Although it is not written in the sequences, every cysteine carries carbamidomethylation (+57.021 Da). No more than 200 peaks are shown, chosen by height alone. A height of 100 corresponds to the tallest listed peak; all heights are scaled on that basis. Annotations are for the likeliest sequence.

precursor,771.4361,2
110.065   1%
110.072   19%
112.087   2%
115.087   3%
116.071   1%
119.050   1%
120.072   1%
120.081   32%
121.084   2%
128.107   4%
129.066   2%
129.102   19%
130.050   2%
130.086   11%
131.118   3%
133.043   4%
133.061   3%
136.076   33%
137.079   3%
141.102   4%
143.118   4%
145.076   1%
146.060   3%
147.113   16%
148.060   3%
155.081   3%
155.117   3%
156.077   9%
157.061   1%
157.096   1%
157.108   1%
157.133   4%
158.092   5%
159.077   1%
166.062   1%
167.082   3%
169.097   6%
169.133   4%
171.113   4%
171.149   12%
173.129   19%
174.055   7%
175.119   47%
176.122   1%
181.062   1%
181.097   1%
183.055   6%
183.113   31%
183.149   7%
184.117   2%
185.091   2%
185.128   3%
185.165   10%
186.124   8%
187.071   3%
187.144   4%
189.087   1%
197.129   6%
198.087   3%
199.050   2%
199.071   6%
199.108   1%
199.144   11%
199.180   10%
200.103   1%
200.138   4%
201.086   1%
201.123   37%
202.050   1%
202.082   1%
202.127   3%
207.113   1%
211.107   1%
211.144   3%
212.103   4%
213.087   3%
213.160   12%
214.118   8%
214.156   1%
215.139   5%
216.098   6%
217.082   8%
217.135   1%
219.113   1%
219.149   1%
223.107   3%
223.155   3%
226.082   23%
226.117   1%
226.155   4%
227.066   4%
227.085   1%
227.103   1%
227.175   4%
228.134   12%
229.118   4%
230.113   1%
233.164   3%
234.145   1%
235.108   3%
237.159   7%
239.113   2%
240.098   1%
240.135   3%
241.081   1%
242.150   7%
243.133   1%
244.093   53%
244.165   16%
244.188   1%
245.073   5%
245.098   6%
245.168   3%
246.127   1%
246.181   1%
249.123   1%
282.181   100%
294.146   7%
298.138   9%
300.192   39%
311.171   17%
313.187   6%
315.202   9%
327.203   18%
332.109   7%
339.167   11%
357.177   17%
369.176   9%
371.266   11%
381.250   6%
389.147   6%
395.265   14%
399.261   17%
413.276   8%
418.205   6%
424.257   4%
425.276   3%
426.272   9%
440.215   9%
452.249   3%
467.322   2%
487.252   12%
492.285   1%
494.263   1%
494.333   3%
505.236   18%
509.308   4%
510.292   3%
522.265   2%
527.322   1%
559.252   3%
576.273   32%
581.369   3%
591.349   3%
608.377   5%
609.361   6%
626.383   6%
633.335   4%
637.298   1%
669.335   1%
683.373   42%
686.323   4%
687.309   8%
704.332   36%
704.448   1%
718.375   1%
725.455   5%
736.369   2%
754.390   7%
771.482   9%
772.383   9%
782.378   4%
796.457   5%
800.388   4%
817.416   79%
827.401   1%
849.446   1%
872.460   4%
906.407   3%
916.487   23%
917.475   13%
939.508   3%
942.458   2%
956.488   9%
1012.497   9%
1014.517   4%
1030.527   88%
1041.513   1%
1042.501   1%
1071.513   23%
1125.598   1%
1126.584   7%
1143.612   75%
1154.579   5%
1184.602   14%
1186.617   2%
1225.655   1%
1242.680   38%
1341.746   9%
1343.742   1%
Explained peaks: 112.087 R-NH3 immonium, 157.108 y1-H2O+, 158.092 y1-NH3+, 159.077 internal-AS, 171.149 internal-VV-CO, 173.129 a2+, 175.119 y1+, 176.122 y1+ isotope, 183.113 b2-H2O+, 184.117 b2-H2O+ isotope, 185.165 internal-VL-CO, 186.124 internal-NV-CO, 198.087 internal-SQ-H2O, 199.144 internal-VV, 200.103 internal-QA, 200.138 internal-LN-CO, 201.123 b2+, 202.127 b2+ isotope, 213.160 internal-VL, 214.118 internal-NV, 214.156 internal-LQ-CO, 216.098 internal-SQ, 228.134 internal-LN, 242.150 internal-LQ, 244.093 internal-QD, 282.181 b3-H2O+, 300.192 b3+, 313.187 internal-LQA, 327.203 internal-VLN, 371.266 a4+, 381.250 b4-H2O+, 399.261 b4+, 413.276 internal-TVVL, 418.205 y3+, 426.272 internal-VVLN, 494.333 b5-H2O+, 505.236 y4+, 559.252 y5-NH3+, 576.273 y5+, 608.377 b6-H2O+, 609.361 b6-NH3+, 626.383 b6+, 686.323 y6-H2O+, 687.309 y6-NH3+, 704.332 y6+, 725.455 b7+, 800.388 y7-NH3+, 817.416 y7+, 916.487 y8+, 1030.527 y9+, 1125.598 y10-H2O+, 1126.584 y10-NH3+, 1143.612 y10+, 1225.655 y11-NH3+, 1242.680 y11+, 1341.746 y12+
Match: VTVVLNVLQASQDR (near certain, 99%)
Modifications: none; Monoisotopic mass: 1540.8573 Da; Residues whose order the peaks leave open: V1-T2, Q12-D13

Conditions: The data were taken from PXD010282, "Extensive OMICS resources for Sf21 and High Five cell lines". The study's record names Spodoptera frugiperda and Trichoplusia ni. Digest: trypsin. Note that fragments of known charge are reported as if singly charged.